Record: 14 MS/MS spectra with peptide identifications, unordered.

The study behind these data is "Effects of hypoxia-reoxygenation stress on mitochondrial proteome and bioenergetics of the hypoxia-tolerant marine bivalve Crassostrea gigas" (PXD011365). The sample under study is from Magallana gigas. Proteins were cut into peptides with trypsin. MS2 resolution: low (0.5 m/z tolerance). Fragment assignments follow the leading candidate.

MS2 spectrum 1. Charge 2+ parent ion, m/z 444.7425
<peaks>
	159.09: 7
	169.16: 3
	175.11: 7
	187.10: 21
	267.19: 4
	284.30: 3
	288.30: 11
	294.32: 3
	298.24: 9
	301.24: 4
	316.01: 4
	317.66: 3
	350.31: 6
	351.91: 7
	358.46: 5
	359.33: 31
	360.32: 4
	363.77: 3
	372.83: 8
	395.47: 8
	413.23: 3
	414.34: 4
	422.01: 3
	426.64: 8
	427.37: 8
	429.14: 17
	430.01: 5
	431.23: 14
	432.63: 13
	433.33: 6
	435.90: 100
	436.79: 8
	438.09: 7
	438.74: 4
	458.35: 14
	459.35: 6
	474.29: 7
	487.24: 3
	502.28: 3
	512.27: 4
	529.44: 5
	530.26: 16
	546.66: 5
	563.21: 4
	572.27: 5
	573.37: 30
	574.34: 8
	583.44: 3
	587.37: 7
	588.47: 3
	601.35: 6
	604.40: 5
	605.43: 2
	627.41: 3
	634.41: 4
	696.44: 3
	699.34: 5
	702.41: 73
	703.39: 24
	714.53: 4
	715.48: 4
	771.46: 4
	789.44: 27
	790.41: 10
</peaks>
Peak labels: {"y1 +R": 175.11, "y2 +L": 288.30, "y3 +A": 359.33, "y4 +V": 458.35, "y5 +D": 573.37, "y6 +E": 702.41, "y7 +S": 789.44, "b2 +VS": 187.10, "b4 +ED": 431.23, "b5 +V": 530.26, "b6 +A": 601.35, "b7 +L": 714.53, "y7-H2O": 771.46, "b2-H2O": 169.16, "b3-H2O": 298.24, "b4-H2O": 413.23, "b5-H2O": 512.27, "b7-H2O": 696.44, "a2": 159.09, "a5": 502.28, "prec-H2O++": 435.90, "y3 isotope": 360.32, "y4 isotope": 459.35, "y5 isotope": 574.34, "y6 isotope": 703.39, "y7 isotope": 790.41}
Top candidate: VSEDVALR (near certain, 99%)
Mass error: -0.9 ppm; Precursor neutral mass: 887.470 Da

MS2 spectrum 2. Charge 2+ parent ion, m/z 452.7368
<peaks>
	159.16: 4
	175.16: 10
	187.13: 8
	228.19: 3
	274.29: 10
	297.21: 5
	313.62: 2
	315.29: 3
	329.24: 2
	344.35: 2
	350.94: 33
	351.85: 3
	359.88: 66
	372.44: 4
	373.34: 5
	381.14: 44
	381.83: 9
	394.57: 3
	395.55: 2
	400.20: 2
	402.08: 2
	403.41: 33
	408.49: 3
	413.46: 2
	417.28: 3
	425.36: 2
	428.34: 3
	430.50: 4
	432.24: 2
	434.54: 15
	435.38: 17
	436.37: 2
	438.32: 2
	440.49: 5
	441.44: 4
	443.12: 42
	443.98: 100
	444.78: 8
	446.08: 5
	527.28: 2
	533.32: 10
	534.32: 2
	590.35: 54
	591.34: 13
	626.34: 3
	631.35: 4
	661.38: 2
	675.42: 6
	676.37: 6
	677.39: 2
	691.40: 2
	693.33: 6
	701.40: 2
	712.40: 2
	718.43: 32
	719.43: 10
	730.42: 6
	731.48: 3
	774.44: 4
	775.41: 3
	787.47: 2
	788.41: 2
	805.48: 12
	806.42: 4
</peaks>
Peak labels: {"y1 +R": 175.16, "y2 +V": 274.29, "y3 +V": 373.34, "y4 +C(cam)": 533.32, "y5 +G": 590.35, "y6 +Q": 718.43, "y6++": 359.88, "y7 +S": 805.48, "y7++": 403.41, "b2 +VS": 187.13, "b3 +Q": 315.29, "b6 +GC(cam)V": 631.35, "b7 +V": 730.42, "y6-NH3": 701.40, "y7-H2O": 787.47, "b3-H2O": 297.21, "b7-H2O": 712.40, "a2": 159.16, "prec-H2O++": 443.98, "y4 isotope": 534.32, "y5 isotope": 591.34, "y6 isotope": 719.43, "b7 isotope": 731.48, "y7 isotope": 806.42}
Top candidate: VSQGC(cam)VVR (near certain, 99%)
Mass error: -0.7 ppm; Precursor neutral mass: 903.459 Da

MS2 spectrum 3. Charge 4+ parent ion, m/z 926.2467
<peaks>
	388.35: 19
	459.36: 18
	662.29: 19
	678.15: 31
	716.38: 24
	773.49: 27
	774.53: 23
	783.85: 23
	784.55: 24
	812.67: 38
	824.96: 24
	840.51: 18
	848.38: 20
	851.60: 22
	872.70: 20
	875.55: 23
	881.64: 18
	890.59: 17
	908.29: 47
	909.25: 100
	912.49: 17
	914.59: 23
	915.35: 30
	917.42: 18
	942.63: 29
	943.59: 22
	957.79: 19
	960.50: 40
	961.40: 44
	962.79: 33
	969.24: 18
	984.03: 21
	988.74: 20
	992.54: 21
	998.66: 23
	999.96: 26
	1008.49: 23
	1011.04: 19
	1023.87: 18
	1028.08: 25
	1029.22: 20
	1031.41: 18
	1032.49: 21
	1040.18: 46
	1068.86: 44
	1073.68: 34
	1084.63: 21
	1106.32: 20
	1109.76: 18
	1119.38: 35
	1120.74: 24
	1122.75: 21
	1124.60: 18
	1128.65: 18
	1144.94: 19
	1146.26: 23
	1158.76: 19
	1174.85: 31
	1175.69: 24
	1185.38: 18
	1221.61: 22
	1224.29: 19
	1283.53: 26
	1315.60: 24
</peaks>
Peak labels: {"y3 +NVR": 388.35, "y4 +A": 459.36, "y7 +GSL": 716.38, "y8 +G": 773.49, "y11 +YIA": 1120.74, "y12 +Y": 1283.53, "y13++ +A": 678.15, "y16++ +GVL": 812.67, "y19++ +VIM": 984.03, "y25++": 1315.60, "b9": 960.50, "b10 +L": 1073.68, "b19++": 1040.18, "b20++ +G": 1068.86, "b22++ +VL": 1174.85, "b17-H2O++": 909.25}
Top candidate: DSPLYLASILPAYVMTVIMGVLAYYIAGGSLANVR (very likely, 90%)
Mass error: -1.0 ppm; Precursor neutral mass: 3700.958 Da

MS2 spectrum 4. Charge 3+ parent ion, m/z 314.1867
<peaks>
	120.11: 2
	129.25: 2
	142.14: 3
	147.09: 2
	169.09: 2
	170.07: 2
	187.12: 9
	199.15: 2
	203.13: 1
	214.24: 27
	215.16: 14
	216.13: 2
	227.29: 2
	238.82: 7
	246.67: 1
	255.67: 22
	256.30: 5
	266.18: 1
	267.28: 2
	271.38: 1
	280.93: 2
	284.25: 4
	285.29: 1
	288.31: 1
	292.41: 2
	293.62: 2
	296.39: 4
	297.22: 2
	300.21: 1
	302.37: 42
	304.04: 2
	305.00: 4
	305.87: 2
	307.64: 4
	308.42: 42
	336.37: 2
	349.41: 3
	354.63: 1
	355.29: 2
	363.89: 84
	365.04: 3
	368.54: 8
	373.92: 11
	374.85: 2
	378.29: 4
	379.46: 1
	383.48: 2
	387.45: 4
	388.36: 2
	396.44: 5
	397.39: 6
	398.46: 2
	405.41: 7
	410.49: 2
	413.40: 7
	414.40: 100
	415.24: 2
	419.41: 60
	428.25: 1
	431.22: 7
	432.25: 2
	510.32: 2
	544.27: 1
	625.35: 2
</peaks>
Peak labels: {"y1 +K": 147.09, "y2 +H": 284.25, "y3 +I": 397.39, "y4++ +L": 255.67, "y5 +D": 625.35, "y6++ +T": 363.89, "y7++ +T": 414.40, "b4": 431.22, "a2": 187.12, "prec-H2O+++": 308.42, "y3 isotope": 398.46, "b4 isotope": 432.25}
Top candidate: LTTDLIHK (near certain, 99%)
Mass error: -0.7 ppm; Precursor neutral mass: 939.538 Da

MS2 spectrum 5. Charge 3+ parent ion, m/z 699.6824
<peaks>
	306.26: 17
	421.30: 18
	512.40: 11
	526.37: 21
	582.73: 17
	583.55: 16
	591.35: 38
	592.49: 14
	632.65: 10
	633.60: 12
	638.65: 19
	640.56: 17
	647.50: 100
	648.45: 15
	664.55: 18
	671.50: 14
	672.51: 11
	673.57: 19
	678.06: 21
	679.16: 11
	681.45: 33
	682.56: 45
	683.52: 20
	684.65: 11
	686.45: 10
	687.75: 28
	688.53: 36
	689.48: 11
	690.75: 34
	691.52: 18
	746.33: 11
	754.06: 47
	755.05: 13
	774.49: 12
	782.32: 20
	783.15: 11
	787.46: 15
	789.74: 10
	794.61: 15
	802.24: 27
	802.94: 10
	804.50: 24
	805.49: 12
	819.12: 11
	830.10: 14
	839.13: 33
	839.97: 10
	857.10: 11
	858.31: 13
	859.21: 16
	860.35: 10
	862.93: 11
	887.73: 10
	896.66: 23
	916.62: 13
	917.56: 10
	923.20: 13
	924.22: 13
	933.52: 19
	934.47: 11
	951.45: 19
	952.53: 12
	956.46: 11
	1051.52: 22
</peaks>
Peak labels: {"y2 +MR": 306.26, "y3 +D": 421.30, "y5 +GI": 591.35, "y7 +VN": 804.50, "y8 +E": 933.52, "b10": 1051.52, "b10++": 526.37, "b12++ +LE": 647.50, "b14++ +VN": 754.06, "b16++ +GI": 839.13, "b17++ +D": 896.66, "y7-NH3": 787.46, "y5 isotope": 592.49, "y7 isotope": 805.49, "y8 isotope": 934.47}
Top candidate: SGLLHEGDEILEVNGIDMR (very likely, 90%)
Mass error: +2.2 ppm; Precursor neutral mass: 2096.025 Da

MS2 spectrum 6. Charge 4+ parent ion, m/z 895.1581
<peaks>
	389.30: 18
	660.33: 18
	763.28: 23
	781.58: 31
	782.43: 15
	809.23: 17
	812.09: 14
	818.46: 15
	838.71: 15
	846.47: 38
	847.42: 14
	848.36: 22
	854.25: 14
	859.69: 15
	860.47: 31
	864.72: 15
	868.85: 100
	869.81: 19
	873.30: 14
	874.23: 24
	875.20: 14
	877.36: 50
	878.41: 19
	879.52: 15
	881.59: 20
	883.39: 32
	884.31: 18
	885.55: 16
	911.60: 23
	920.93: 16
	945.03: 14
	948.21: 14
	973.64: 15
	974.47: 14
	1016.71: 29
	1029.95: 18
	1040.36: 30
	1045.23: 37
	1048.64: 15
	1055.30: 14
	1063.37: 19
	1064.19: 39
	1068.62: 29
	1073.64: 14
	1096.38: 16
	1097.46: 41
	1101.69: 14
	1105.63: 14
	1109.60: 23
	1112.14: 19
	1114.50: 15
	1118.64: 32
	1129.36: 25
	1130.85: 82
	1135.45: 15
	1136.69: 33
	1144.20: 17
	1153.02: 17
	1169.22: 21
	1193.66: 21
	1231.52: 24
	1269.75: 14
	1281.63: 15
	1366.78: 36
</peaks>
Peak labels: {"y3 +TLR": 389.30, "y6 +EAA": 660.33, "y7 +W": 846.47, "y17++": 973.64, "y21++": 1231.52, "y30+++": 1136.69, "b17++": 945.03, "b19++ +EA": 1045.23, "b20++ +E": 1109.60, "b21++ +S": 1153.02, "b25++": 1366.78, "b21-H2O++": 1144.20, "b22-H2O++": 1193.66, "y7 isotope": 847.42}
Top candidate: AVSVDDDVDNSEKEEQQEAESVEQAWEAATLR (very likely, 90%)
Mass error: +1.6 ppm; Precursor neutral mass: 3576.603 Da

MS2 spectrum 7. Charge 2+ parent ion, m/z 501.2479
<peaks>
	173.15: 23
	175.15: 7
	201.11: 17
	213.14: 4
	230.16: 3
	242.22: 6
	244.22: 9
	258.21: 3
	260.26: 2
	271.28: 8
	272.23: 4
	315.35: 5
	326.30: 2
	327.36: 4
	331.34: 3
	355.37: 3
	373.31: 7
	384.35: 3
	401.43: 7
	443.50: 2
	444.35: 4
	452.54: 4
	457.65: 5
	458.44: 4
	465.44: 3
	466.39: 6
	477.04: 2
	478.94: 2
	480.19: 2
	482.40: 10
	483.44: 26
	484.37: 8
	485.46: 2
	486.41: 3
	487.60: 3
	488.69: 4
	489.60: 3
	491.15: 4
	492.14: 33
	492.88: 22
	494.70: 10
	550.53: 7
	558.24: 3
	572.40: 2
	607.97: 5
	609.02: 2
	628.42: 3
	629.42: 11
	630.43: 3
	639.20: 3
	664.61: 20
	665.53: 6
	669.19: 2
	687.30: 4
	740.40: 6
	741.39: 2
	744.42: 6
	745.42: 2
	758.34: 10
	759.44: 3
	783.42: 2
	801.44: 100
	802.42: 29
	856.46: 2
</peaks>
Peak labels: {"y2 +PK": 244.22, "y4 +EA": 444.35, "y5 +Q": 572.40, "y6 +G": 629.42, "y7 +D": 744.42, "y8 +G": 801.44, "b2 +SL": 201.11, "b3 +G": 258.21, "b4 +D": 373.31, "b6 +GQ": 558.24, "b7 +E": 687.30, "b8 +A": 758.34, "y8-H2O": 783.42, "b8-H2O": 740.40, "a2": 173.15, "a3": 230.16, "prec-H2O++": 492.14, "y6 isotope": 630.43, "y7 isotope": 745.42, "b8 isotope": 759.44, "y8 isotope": 802.42}
Top candidate: SLGDGQEAPK (near certain, 99%)
Mass error: -1.3 ppm; Precursor neutral mass: 1000.481 Da

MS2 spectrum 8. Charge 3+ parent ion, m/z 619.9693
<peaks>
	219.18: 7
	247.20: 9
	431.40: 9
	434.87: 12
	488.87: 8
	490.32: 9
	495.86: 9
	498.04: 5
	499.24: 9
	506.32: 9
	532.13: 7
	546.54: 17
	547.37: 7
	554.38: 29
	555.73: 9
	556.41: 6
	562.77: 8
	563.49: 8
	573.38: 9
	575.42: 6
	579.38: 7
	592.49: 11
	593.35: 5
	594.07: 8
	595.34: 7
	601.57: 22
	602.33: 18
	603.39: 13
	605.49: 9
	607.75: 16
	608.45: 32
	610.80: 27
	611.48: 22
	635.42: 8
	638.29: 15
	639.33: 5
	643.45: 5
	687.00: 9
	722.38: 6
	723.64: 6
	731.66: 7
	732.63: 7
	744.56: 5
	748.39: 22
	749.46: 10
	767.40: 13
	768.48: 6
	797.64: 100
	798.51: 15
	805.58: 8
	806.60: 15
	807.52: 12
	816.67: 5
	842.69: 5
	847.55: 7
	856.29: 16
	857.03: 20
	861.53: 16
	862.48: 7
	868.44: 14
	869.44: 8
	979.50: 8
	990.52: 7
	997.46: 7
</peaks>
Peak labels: {"y5": 638.29, "y6 +E": 767.40, "y7 +T": 868.44, "y7++": 434.87, "y8 +E": 997.46, "y8++": 499.24, "y9++ +L": 555.73, "y13++": 806.60, "b2 +FV": 247.20, "b4 +MQ": 506.32, "b5 +E": 635.42, "b6 +L": 748.39, "b7 +L": 861.53, "b7++": 431.40, "b8 +E": 990.52, "b8++": 495.86, "b9++ +T": 546.54, "b10++ +E": 610.80, "y8-H2O": 979.50, "a2": 219.18, "y13-H2O++ or b13-H2O++": 797.64, "y14++ or b14++": 856.29, "y5 isotope": 639.33, "b6 isotope": 749.46, "y6 isotope": 768.48, "b7 isotope": 862.48, "y7 isotope": 869.44}
Top candidate: FVMQELLETENDYVK (near certain, 99%)
Mass error: -0.3 ppm; Precursor neutral mass: 1856.886 Da

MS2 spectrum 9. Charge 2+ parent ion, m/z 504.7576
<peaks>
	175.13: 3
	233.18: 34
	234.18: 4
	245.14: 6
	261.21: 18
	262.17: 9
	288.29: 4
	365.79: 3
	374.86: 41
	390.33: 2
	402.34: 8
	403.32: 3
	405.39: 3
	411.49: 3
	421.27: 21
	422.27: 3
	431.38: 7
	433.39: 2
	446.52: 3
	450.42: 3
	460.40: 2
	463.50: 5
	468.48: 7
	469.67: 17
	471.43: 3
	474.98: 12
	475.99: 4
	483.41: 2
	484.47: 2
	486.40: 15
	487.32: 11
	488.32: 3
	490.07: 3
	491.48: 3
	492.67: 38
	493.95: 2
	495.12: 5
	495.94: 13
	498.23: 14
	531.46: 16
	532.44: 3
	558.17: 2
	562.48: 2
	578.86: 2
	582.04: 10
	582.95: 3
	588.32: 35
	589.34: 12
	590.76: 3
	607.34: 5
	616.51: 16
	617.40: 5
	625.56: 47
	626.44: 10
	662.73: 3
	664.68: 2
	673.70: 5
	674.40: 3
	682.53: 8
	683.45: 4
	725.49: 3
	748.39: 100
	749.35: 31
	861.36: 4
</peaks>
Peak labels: {"y1 +R": 175.13, "y2 +L": 288.29, "y3 +N": 402.34, "y4 +W": 588.32, "y5 +C(cam)": 748.39, "y5++": 374.86, "b2 +FL": 261.21, "b3 +C(cam)": 421.27, "b4 +W": 607.34, "a2": 233.18, "prec-H2O++": 495.94, "b3 isotope": 422.27, "y5 isotope": 749.35}
Top candidate: FLC(cam)WNLR (near certain, 99%)
Mass error: -0.5 ppm; Protein: Transmembrane protein 217 (CGI_10008320, K1PL05); Precursor neutral mass: 1007.501 Da

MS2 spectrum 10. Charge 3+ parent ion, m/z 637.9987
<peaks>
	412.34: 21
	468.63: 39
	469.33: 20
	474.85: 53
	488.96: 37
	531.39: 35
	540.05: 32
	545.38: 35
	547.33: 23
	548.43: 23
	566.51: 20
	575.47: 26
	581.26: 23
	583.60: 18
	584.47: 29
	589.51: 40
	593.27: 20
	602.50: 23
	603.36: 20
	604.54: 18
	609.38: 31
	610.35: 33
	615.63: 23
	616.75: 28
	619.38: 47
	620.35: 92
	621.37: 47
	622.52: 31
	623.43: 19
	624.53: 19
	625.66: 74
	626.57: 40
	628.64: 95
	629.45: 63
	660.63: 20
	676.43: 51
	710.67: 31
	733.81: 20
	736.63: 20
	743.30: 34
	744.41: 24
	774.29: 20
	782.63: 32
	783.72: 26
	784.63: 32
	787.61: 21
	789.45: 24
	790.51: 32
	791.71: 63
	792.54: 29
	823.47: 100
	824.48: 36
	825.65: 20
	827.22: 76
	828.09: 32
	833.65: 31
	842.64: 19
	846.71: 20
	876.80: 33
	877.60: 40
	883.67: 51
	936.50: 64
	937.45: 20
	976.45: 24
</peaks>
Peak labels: {"y4": 547.33, "y5 +E": 676.43, "y6 +F": 823.47, "y6++": 412.34, "y7 +I": 936.50, "b9": 976.45, "b9++": 488.96, "b10++ +I": 545.38, "b13++ +FET": 733.81, "b14++ +L": 790.51, "b15++ +W": 883.67, "y6 isotope": 824.48, "y7 isotope": 937.45}
Top candidate: GKDAYLNDVIFETLWK (near certain, 99%)
Mass error: -1.9 ppm; Precursor neutral mass: 1910.974 Da

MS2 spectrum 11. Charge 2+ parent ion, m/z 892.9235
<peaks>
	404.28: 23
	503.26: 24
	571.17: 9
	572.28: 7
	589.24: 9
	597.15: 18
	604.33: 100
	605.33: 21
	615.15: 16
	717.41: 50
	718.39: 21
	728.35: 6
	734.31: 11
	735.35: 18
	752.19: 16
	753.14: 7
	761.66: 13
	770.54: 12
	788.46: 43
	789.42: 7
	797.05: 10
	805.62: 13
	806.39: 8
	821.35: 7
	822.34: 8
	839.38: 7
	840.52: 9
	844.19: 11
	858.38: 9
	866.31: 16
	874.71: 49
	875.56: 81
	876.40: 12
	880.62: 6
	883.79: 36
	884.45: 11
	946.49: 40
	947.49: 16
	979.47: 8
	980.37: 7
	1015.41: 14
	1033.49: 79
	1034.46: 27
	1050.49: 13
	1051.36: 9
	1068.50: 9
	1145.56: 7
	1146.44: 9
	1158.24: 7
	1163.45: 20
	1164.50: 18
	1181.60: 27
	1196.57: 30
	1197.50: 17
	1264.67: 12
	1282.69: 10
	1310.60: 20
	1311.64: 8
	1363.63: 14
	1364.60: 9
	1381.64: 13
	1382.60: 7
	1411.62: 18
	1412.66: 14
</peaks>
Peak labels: {"y3 +NDR": 404.28, "y4 +V": 503.26, "y5 +T": 604.33, "y6 +L": 717.41, "y7 +A": 788.46, "y9 +GT": 946.49, "y10 +S": 1033.49, "y11 +Y": 1196.57, "y12 +N": 1310.60, "y13 +T": 1411.62, "y14++ +Q": 770.54, "b6": 589.24, "b7 +Y": 752.19, "b8 +S": 839.38, "b11 +GTA": 1068.50, "b12 +L": 1181.60, "b13 +T": 1282.69, "b14 +V": 1381.64, "b6-H2O": 571.17, "b7-H2O": 734.31, "b7-NH3": 735.35, "b8-H2O": 821.35, "b8-NH3": 822.34, "b10-H2O": 979.47, "b11-H2O": 1050.49, "b12-H2O": 1163.45, "b13-H2O": 1264.67, "b14-H2O": 1363.63, "prec-H2O++": 883.79, "y5 isotope": 605.33, "y6 isotope": 718.39, "b7 isotope": 753.14, "y7 isotope": 789.42, "y9 isotope": 947.49, "y10 isotope": 1034.46, "b11-H2O isotope": 1051.36, "y11 isotope": 1197.50, "y12 isotope": 1311.64, "b14 isotope": 1382.60, "y13 isotope": 1412.66}
Top candidate: SSAQTNYSGTALTVNDR (near certain, 99%)
Mass error: -0.7 ppm; Precursor neutral mass: 1783.832 Da

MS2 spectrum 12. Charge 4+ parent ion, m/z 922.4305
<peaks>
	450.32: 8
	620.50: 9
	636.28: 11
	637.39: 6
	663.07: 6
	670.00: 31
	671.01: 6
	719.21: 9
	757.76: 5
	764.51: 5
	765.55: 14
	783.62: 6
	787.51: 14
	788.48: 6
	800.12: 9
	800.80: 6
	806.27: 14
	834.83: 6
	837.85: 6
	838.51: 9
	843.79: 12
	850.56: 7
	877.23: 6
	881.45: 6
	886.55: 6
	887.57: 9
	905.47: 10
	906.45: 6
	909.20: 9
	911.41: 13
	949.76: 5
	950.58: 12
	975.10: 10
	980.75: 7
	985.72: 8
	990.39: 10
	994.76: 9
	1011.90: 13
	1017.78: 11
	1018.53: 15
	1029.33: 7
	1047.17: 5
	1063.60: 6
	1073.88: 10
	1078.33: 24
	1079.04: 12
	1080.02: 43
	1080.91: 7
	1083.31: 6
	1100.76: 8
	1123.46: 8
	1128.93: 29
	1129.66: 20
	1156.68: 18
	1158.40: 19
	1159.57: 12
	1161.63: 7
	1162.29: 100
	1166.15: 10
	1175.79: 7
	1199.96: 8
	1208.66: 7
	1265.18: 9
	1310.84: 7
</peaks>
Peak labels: {"y4": 450.32, "y5 +W": 636.28, "y6 +E": 765.55, "y8 +TY": 1029.33, "y9 +E": 1158.40, "b12++": 620.50, "b13++ +V": 670.00, "b23++": 1208.66, "b23+++": 806.27, "b24++ +L": 1265.18, "b24+++": 843.79, "b27+++ +ETY": 975.10, "b29+++ +EW": 1080.02, "b30+++ +F": 1128.93, "b31+++ +V": 1162.29, "y7-NH3": 911.41, "y20-H2O++": 1166.15, "y5 isotope": 637.39, "y9 isotope": 1159.57}
Top candidate: KTTSGGDKDEGYVPSNYVATEDTLETYEWFVGK (very likely, 90%)
Mass error: -0.5 ppm; Precursor neutral mass: 3685.693 Da

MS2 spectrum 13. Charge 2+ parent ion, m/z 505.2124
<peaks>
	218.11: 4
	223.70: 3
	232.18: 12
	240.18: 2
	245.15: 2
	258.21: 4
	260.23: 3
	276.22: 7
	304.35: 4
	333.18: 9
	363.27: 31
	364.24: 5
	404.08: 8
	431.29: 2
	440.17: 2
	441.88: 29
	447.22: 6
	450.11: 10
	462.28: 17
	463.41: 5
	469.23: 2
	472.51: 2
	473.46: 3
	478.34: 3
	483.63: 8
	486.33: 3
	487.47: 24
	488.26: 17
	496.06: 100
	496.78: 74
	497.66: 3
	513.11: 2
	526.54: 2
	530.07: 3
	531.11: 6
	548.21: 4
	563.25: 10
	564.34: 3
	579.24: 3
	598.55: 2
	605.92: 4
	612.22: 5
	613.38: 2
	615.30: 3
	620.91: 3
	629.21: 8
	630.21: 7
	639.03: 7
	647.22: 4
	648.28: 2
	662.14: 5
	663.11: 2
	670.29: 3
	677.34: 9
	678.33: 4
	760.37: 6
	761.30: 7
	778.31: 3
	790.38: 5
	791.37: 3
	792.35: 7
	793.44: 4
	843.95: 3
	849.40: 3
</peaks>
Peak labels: {"y2 +GR": 232.18, "y3 +M": 363.27, "y4 +V": 462.28, "y5 +T": 563.25, "y6 +N": 677.34, "y7 +D": 792.35, "y8 +G": 849.40, "b2 +C(cam)G": 218.11, "b3 +D": 333.18, "b4 +N": 447.22, "b5 +T": 548.21, "b6 +V": 647.22, "b7 +M": 778.31, "b5-NH3": 531.11, "b6-H2O": 629.21, "b7-H2O": 760.37, "b7-NH3": 761.30, "prec-H2O++": 496.06, "y3 isotope": 364.24, "y4 isotope": 463.41, "y5 isotope": 564.34, "y6 isotope": 678.33, "y7 isotope": 793.44}
Top candidate: C(cam)GDNTVMGR (near certain, 99%)
Mass error: -1.4 ppm; Precursor neutral mass: 1008.410 Da

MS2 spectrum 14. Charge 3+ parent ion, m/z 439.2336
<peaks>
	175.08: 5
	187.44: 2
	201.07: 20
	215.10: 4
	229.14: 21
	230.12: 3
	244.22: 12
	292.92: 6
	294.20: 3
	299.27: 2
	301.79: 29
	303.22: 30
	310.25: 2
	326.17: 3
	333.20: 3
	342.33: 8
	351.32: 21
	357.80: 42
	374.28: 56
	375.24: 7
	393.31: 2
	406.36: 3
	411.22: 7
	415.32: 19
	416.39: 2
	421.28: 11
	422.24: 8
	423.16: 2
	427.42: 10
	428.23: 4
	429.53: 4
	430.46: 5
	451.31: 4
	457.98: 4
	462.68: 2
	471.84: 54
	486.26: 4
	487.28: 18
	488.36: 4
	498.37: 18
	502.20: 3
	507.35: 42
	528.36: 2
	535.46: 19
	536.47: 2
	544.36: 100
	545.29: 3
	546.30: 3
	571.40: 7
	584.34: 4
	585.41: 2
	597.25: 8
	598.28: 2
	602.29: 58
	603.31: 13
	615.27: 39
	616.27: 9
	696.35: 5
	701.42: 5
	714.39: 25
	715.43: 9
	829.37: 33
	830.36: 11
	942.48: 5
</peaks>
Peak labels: {"y1 +R": 175.08, "y2 +Q": 303.22, "y3 +A": 374.28, "y4 +L": 487.28, "y4++": 244.22, "y5 +D": 602.29, "y5++": 301.79, "y6 +V": 701.42, "y6++": 351.32, "y8++ +SL": 451.31, "y10++ +GE": 544.36, "b2 +DL": 229.14, "b5 +GES": 502.20, "b6 +L": 615.27, "b7 +V": 714.39, "b7++": 357.80, "b8 +D": 829.37, "b9 +L": 942.48, "b9++": 471.84, "b10++ +A": 507.35, "b11++ +Q": 571.40, "y5-H2O": 584.34, "y10-H2O++": 535.46, "b6-H2O": 597.25, "b7-H2O": 696.35, "b10-H2O++": 498.37, "a2": 201.07, "b8++ or b4": 415.32, "y3 isotope": 375.24, "y4 isotope": 488.36, "b6-H2O isotope": 598.28, "y5 isotope": 603.31, "b6 isotope": 616.27, "b7 isotope": 715.43, "b8 isotope": 830.36}
Top candidate: DLGESLVDLAQR (near certain, 99%)
Mass error: +0.8 ppm; Precursor neutral mass: 1314.679 Da